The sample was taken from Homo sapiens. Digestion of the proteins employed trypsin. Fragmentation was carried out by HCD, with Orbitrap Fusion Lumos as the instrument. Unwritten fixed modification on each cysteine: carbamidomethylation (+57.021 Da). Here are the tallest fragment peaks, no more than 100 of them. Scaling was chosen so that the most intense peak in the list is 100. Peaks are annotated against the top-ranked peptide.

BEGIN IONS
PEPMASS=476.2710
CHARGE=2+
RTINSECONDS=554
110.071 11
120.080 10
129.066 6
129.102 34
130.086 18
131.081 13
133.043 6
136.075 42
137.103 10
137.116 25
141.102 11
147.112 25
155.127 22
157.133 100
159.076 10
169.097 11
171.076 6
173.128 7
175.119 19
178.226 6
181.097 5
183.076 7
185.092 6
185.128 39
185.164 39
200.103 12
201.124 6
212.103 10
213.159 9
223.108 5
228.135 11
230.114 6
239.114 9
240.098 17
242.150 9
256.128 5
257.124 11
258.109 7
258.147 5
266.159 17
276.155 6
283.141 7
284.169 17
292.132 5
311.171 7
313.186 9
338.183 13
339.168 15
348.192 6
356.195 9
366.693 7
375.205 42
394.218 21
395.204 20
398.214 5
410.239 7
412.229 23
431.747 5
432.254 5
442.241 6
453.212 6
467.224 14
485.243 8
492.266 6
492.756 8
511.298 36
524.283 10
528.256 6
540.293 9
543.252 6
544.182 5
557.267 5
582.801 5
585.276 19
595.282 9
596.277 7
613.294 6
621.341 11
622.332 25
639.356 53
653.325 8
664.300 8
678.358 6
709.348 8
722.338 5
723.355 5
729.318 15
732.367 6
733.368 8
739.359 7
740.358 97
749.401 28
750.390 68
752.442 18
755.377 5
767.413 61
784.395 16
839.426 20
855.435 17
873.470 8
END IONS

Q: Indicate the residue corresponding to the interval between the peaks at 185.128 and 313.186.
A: The peaks are 128.058 apart, matching glutamine (Q) with residue mass 128.059.

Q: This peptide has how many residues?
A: Residue count: 8.

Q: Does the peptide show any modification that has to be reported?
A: Yes. Modification entry: a heavy SILAC label on K8.

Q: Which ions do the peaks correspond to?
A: {"137.116": "y1-H2O", "155.127": "y1", "157.133": "a2", "185.128": "b2", "266.159": "y2-H2O", "284.169": "y2", "313.186": "b3", "356.195": "internal-QQV", "375.205": "y6-H2O²⁺", "394.218": "y3-H2O", "395.204": "y3-NH3", "412.229": "y3", "431.747": "y7-H2O²⁺", "511.298": "y4", "621.341": "y5-H2O", "622.332": "y5-NH3", "639.356": "y5", "749.401": "y6-H2O", "750.390": "y6-NH3", "767.413": "y6"}

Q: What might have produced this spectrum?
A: ALQQVQEK[Label:13C(6)15N(2)], very high

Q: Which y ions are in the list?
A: y1, y2, y3, y4, y5 and y6.

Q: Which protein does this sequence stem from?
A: Nuclear mitotic apparatus protein 1 (NUMA1, Q14980), residues 884 to 891.

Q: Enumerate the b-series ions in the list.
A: b2 and b3.

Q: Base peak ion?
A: The peak at m/z 157.133 is assigned to a2, which represents the first 2 residues (AL), charge 1+, minus CO.